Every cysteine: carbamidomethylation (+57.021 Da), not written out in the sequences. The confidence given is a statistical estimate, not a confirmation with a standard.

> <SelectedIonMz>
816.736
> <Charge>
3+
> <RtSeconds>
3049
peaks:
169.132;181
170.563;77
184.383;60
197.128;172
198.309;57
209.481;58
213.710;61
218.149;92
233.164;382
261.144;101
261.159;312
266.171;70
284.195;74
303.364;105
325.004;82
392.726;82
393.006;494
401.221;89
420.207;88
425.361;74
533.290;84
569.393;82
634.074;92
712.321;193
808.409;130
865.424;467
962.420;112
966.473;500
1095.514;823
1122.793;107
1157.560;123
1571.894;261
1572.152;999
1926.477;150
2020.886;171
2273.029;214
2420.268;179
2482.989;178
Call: LFANPPTNTSNPVETGSTSLSDAK, probable, 90%
Chemical formula: C104H166N28O40
Matched intensity: 40%
Bond coverage: 9 of 23
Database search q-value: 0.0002
Peaks accounted for: [(218.149, "y_2"), (420.207, "y_4"), (533.290, "y_5"), (808.409, "y_8"), (865.424, "y_9"), (966.473, "y_10"), (1095.514, "y_11"), (261.159, "b_2"), (1157.560, "b_11"), (233.164, "a_2")]

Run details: Biological source: Schistosoma mansoni. The digesting enzyme was trypsin. Instrument of acquisition: Q Exactive HF.